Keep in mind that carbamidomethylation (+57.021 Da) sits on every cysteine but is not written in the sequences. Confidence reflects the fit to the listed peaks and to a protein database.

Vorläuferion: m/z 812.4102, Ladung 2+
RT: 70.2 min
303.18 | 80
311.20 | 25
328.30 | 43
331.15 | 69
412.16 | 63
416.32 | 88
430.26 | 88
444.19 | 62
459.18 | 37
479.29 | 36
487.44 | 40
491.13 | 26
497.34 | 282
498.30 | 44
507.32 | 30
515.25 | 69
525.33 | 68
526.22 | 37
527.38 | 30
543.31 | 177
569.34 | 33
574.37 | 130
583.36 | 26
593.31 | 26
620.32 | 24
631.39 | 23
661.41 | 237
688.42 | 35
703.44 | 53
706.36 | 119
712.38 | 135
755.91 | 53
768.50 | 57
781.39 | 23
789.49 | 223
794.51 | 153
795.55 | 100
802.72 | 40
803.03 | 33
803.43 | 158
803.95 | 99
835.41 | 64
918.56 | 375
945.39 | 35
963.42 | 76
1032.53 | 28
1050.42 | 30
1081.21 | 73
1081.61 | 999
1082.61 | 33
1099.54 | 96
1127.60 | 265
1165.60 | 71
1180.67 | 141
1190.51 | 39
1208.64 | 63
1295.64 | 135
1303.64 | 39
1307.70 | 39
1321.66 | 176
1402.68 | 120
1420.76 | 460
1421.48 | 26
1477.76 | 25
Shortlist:
* ISQDVYEQSSALVGK (almost certain)
Error: -5.7 ppm
Intensity explained: 69%
Cleavages seen: 14 of 14
Source protein: Choline transporter-like protein (AB1Y20_011974, A0AB34ING2)
Residues: 71-85
Organism: Prymnesium parvum
Observed mass: 1622.806 Da
Matched peaks: 1081.61 [y10], 1420.76 [b13], 918.56 [y9], 661.41 [y7], 789.49 [y8], 543.31 [b5], 1321.66 [b12], 803.43 [p-H2O(2+)], 1180.67 [y11], 712.38 [y13(2+)], 1295.64 [y12], 574.37 [y6], 1402.68 [b13-H2O], 706.36 [b6], 416.32 [y4], 303.18 [y3], 963.42 [b8], 515.25 [a5], 525.33 [b5-H2O], 835.41 [b7], 1208.64 [b11], 444.19 [b4], 755.91 [y14(2+)], 487.44 [y5], 1303.64 [b12-H2O], 1190.51 [b11-H2O], 688.42 [b6-H2O], 945.39 [b8-H2O], 1082.61 [y10+i], 1050.42 [b9], 1032.53 [b9-H2O], 1477.76 [b14], 311.20 [b3-H2O]

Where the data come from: The biological material was derived from Prymnesium parvum. Lyophilized cells lysed in urea/SDS buffer, sonicated, reduced (DTT), alkylated (IAA), trypsin digested; nanoLC C18 (150 mm) 183-min gradient, Orbitrap Fusion positive mode, data-dependent HCD with ion-trap MS2. Experimental condition: strain: 12B1; material: lyophilized cell pellet; extract: tryptic peptides (urea/SDS lysate). The digestion used trypsin. Instrument: Orbitrap Fusion; fragmentation: CID. Fragments were measured at unit resolution, so match them within 0.5 m/z.